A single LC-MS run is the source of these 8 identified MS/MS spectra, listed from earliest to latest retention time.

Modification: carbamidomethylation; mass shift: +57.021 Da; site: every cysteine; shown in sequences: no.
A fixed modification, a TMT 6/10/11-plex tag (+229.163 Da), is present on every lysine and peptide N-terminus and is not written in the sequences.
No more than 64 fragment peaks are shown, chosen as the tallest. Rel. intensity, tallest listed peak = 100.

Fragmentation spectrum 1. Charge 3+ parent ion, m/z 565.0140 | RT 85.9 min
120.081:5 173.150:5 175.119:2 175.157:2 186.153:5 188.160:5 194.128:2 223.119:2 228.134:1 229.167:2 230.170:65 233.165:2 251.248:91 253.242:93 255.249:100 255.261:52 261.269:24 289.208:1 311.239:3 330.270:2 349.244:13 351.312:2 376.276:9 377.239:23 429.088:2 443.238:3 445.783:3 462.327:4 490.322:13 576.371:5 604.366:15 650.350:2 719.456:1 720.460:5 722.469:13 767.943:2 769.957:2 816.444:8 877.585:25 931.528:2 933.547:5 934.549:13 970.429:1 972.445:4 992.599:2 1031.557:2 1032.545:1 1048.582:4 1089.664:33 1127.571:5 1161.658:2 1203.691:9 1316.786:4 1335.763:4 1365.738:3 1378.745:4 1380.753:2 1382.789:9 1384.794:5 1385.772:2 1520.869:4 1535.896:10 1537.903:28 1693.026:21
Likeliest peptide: FLNPDGSKK, confident, 99%
Chemical formula: C69[13C]12H132N15[15N]3O20
Theoretical neutral mass: 1692.0179 Da
Bonds covered: 6 of 8
Taxon: Cyprinodon variegatus
Order not shown by the fragments: G6-K8
Annotation: y1 +K 376.276, y4 +GSK 877.585, y5 +D 992.599, y6 +P 1089.664, y7 +N 1203.691, y8 +L 1316.786, b1 +F 377.239, b2 +L 490.322, b3 +N 604.366, b5 +PD 816.444, a1 349.244, a2 462.327, a3 576.371, prec 1693.026, immonium F 120.081, tag ion 230.170

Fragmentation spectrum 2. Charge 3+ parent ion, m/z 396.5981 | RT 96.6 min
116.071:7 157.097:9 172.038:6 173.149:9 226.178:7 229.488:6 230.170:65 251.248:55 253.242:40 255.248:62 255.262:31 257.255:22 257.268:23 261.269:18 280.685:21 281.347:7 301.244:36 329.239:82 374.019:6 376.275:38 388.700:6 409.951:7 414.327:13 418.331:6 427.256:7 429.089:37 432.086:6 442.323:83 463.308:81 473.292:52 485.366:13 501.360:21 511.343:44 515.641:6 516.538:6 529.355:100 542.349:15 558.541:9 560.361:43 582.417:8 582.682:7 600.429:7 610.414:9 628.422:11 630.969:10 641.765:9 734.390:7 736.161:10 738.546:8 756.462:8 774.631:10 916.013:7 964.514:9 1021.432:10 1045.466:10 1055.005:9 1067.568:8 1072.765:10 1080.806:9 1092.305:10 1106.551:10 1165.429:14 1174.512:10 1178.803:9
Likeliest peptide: VISVPSK, confident, 99%
Chemical formula: C49[13C]8H100N10[15N]2O14
Theoretical neutral mass: 1186.7691 Da
Bonds covered: 6 of 6
Order not shown by the fragments: none
Annotation: y1 +K 376.275, y2 +S 463.308, y3 +P 560.361, y3++ 280.685, b1 +V 329.239, b2 +I 442.323, b3 +S 529.355, b4 +V 628.422, y3-H2O 542.349, b3-H2O 511.343, b4-H2O 610.414, a1 301.244, a2 414.327, a3 501.360, a4 600.429, tag ion 230.170

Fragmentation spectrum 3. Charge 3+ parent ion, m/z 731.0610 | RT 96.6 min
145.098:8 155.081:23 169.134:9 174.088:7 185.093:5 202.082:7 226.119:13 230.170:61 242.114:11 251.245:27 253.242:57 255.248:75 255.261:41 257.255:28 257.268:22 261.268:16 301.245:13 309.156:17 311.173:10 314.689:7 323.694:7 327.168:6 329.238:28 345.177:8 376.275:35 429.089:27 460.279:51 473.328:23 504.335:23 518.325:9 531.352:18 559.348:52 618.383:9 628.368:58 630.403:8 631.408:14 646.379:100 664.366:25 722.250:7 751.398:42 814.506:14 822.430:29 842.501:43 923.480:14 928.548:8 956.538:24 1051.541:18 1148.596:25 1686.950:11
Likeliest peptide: VMVSPVNSPGATASCQK, confident, 99%
Chemical formula: C87[13C]8H161N23[15N]2O29S2
Theoretical neutral mass: 2190.1543 Da
Bonds covered: 14 of 16
Order not shown by the fragments: P5-V6, G10-A11
Annotation: y1 +K 376.275, y2 +Q 504.335, y3 +C 664.366, y4 +S 751.398, y5 +A 822.430, y6 +T 923.480, y8 +GA 1051.541, y9 +P 1148.596, b1 +V 329.238, b2 +M 460.279, b3 +V 559.348, b4 +S 646.379, b6 +PV 842.501, b7 +N 956.538, b4-H2O 628.368, a1 301.245, a3 531.352, a4 618.383, a6 814.506, a7 928.548, internal-PG 155.081, internal-NS-CO 174.088, internal-SP 185.093, internal-NS 202.082, internal-PGA 226.119, internal-SPG 242.114, internal-PVN 311.173, internal-PGAT 327.168, tag ion 230.170

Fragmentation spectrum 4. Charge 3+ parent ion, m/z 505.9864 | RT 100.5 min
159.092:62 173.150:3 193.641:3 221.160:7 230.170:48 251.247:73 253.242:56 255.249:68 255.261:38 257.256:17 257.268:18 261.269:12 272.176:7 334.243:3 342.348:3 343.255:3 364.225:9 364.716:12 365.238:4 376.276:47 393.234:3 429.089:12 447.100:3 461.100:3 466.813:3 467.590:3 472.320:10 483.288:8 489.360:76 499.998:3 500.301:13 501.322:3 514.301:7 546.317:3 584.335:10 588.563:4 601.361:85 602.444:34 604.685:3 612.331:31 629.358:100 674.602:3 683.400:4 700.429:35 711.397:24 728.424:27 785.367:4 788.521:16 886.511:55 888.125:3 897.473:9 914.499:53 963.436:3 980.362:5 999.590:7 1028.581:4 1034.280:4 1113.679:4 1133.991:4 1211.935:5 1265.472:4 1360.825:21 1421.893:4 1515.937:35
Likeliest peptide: RNEVWILK, confident, 99%
Chemical formula: C65[13C]8H120N16[15N]2O16
Theoretical neutral mass: 1514.9339 Da
Bonds covered: 6 of 7
Taxon: Cyprinodon variegatus
Order not shown by the fragments: N2-E3
Annotation: y1 +K 376.276, y2 +L 489.360, y3 +I 602.444, y4 +W 788.521, b1++ +R 193.641, b3 +NE 629.358, b4 +V 728.424, b4++ 364.716, b5 +W 914.499, b6++ +I 514.301, b2-NH3 483.288, b3-NH3 612.331, b4-NH3 711.397, b5-NH3 897.473, a2 472.320, a3 601.361, a4 700.429, a5 886.511, prec 1515.937, immonium W 159.092, tag ion 230.170

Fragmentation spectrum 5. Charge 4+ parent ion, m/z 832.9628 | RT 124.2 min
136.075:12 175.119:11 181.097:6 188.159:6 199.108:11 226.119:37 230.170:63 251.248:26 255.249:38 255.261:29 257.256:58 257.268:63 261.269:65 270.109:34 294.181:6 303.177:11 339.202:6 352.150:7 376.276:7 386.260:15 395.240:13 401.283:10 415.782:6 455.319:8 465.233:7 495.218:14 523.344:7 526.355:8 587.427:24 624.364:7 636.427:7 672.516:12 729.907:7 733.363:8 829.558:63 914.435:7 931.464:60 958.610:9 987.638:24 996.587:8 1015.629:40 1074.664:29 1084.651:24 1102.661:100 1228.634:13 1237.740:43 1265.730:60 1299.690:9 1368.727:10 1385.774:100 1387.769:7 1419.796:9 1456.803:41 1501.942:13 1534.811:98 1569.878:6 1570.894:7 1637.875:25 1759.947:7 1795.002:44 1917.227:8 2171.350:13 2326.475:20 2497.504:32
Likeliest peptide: KIEWSYPGDPQIAPKPTGPFEQR, confident, 99%
Chemical formula: C146[13C]12H241N34[15N]3O41
Theoretical neutral mass: 3327.8224 Da
Bonds covered: 14 of 22
Order not shown by the fragments: I2-E3, P7-G8, P10-Q11, P14-K15, P16-T17, G18-E21
Annotation: y1 +R 175.119, y2 +Q 303.177, y6 733.363, y8 +PT 931.464, y10 +PK 1385.774, y11 +A 1456.803, y12 +I 1569.878, y14 +PQ 1795.002, b1 +K 587.427, b3 +IE 829.558, b4 +W 1015.629, b5 +S 1102.661, b6 +Y 1265.730, b8 +PG 1419.796, b9 +D 1534.811, b11 +PQ 1759.947, y8-NH3 914.435, y10-NH3 1368.727, b5-H2O 1084.651, b6-H2O++ 624.364, a2 672.516, a4 987.638, a5 1074.664, a6 1237.740, internal-PT-H2O 181.097, internal-PT 199.108, internal-PQ 226.119, internal-PGD 270.109, internal-PQI 339.202, internal-PK 455.319, internal-PGDPQ 495.218, internal-APK 526.355, immonium Y 136.075, tag ion 230.170, y12 13C 1570.894

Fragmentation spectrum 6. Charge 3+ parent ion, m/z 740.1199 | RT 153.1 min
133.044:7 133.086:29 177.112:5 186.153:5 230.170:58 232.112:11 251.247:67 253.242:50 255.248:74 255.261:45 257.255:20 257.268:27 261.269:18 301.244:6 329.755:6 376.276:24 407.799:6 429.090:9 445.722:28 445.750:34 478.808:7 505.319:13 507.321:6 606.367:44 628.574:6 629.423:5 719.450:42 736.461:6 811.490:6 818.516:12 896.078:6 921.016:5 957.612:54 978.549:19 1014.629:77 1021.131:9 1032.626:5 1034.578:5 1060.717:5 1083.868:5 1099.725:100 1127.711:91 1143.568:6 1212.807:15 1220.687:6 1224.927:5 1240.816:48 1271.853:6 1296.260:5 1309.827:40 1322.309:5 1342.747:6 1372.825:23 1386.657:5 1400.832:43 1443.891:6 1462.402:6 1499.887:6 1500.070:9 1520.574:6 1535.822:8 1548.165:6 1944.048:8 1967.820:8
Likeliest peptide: VKGVDGLLCVLTEK, confident, 99%
Chemical formula: C91[13C]12H179N20[15N]3O27S
Theoretical neutral mass: 2217.3375 Da
Bonds covered: 9 of 13
Taxon: Cyprinodon variegatus
Order not shown by the fragments: V1-D5
Annotation: y1 +K 376.276, y2 +E 505.319, y3 +T 606.367, y4 +L 719.450, y5 +V 818.516, y6 +C 978.549, b5 957.612, b6 +G 1014.629, b7 +L 1127.711, b8 +L 1240.816, b9 +C 1400.832, b10 +V 1499.887, a1 301.244, a7 1099.725, a8 1212.807, immonium C(cam) 133.044, tag ion 230.170

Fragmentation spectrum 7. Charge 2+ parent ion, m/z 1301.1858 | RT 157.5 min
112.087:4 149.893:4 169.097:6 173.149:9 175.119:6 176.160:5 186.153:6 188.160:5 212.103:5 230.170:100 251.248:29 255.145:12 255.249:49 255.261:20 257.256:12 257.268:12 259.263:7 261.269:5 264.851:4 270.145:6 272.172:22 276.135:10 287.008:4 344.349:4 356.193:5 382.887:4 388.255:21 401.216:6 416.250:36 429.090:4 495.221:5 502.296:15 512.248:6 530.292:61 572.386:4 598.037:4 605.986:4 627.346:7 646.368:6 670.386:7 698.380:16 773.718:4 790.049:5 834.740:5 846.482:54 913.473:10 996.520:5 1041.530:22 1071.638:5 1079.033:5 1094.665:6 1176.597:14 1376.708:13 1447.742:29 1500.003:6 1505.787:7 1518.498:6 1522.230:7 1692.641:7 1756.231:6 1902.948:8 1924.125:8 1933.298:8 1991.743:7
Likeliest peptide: WNPATNQIASLGTGDTVGFAVPR, confident, 99%
Chemical formula: C113[13C]4H182N31[15N]O35
Theoretical neutral mass: 2600.3550 Da
Bonds covered: 13 of 22
Order not shown by the fragments: T5-N6, S10-L11, G12-D15, T16-V17, G18-V21
Annotation: y1 +R 175.119, y2 +P 272.172, y6 646.368, y8 +TV 846.482, y12 1176.597, y14 +SL 1376.708, y15 +A 1447.742, b1 +W 416.250, b2 +N 530.292, b3 +P 627.346, b4 +A 698.380, b6 +TN 913.473, b7 +Q 1041.530, y2-NH3 255.145, a1 388.255, a2 502.296, a4 670.386, internal-PA 169.097, internal-NP 212.103, internal-PAT 270.145, internal-GFA 276.135, internal-NQI 356.193, internal-PATNQ 512.248, immonium R-NH3 112.087, tag ion 230.170

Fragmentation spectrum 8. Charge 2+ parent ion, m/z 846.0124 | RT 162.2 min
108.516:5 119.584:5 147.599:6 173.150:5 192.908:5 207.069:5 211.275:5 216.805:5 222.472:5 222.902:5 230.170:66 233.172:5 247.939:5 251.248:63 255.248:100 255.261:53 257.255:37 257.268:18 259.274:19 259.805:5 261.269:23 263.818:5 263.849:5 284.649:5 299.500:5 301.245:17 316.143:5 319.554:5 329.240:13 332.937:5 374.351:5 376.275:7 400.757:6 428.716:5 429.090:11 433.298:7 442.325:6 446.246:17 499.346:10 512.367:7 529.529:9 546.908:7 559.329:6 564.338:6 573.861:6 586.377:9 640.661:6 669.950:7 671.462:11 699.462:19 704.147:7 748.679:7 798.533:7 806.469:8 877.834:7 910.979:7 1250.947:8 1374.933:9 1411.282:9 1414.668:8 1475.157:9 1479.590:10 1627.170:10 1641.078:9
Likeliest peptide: VLGSLVSLEMGK, probable, 90%
Chemical formula: C70[13C]8H137N15[15N]2O21S
Theoretical neutral mass: 1690.0105 Da
Bonds covered: 10 of 11
Taxon: Cyprinodon variegatus
Order not shown by the fragments: L8-E9
Annotation: y1 +K 376.275, y2 +G 433.298, y3 +M 564.338, y5 +LE 806.469, b1 +V 329.240, b2 +L 442.325, b3 +G 499.346, b4 +S 586.377, b5 +L 699.462, b6 +V 798.533, a1 301.245, tag ion 230.170

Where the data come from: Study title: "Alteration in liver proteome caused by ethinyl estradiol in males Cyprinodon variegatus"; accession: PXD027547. Taxon: Cyprinodon variegatus. The sample: run type: fraction series; material: liver; sex: male; TMT mix: 5 ethinyl estradiol 100 ng/L pools and 5 solvent control (DMSO) pools; time: 7 days exposure. Digestion enzyme: trypsin. What were the spectra measured on? LTQ Orbitrap Elite.